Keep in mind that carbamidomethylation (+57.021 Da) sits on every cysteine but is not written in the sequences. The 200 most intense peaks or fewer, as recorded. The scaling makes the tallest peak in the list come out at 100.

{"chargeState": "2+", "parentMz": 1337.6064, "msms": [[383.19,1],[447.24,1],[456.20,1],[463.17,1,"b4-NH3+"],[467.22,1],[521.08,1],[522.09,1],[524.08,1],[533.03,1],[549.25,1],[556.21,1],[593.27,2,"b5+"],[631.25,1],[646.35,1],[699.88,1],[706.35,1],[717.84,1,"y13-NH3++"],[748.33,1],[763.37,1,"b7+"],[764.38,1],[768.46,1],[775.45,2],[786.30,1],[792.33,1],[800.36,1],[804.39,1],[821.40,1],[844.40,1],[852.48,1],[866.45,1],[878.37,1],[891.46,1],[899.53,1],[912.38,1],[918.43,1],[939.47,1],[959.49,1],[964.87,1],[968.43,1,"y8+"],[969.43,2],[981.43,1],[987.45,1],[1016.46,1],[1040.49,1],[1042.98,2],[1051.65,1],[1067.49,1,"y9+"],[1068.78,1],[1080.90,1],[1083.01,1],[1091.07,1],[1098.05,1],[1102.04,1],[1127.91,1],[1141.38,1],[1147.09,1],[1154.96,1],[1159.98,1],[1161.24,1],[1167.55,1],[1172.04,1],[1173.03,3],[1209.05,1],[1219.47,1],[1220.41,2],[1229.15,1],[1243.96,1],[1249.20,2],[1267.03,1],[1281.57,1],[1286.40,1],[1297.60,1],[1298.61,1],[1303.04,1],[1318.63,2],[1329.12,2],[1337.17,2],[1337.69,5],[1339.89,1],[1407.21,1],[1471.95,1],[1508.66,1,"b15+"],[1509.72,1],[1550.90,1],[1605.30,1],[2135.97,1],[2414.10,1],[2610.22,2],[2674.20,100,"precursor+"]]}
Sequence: NFAM(ox)IGLGCGEGGEVVVTDM(ox)DTIEK 60%
Observed mass: 2673.198 Da

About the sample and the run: Sample species: Mus musculus. Protease for the digest: trypsin. Acquisition instrument: timsTOF Pro. Processing: isotope clusters collapsed and converted to charge 1; other peaks left as measured.